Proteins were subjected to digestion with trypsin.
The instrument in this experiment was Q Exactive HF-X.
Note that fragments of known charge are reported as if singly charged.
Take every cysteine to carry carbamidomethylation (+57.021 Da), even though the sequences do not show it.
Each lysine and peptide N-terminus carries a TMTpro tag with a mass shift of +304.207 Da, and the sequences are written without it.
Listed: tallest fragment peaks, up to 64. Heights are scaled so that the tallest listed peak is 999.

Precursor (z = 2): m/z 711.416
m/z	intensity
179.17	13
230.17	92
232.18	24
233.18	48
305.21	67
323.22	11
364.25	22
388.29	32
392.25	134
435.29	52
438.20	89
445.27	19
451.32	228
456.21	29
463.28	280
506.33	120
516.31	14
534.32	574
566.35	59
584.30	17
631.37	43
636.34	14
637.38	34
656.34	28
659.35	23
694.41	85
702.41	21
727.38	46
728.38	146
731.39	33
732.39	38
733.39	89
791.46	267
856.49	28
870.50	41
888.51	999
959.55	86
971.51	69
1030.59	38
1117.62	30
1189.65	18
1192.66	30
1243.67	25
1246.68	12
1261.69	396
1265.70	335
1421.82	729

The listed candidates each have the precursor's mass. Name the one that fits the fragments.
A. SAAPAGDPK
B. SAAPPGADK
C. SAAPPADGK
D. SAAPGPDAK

The answer is B. The matched b and y ions number 11 for A, 14 for B, 11 for C and 11 for D.

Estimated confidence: 0.99
Labelled peaks: y6+ at 888.51, prec+ at 1421.82, b3+ at 534.32, b2+ at 463.28, y5+ at 791.46, y1+ at 451.32, b1+ at 392.25, a3+ at 506.33, internal-PPGAD at 438.20, y7+ at 959.55, y4+ at 694.41, b8+ at 971.51, tag ion at 305.21, y2+ at 566.35, a2+ at 435.29, b4+ at 631.37, y6-H2O+ at 870.50, y8+ at 1030.59, y3+ at 637.38, b7+ at 856.49, a1+ at 364.25, prec-H2O++ at 702.41, b2-H2O+ at 445.27, b3-H2O+ at 516.31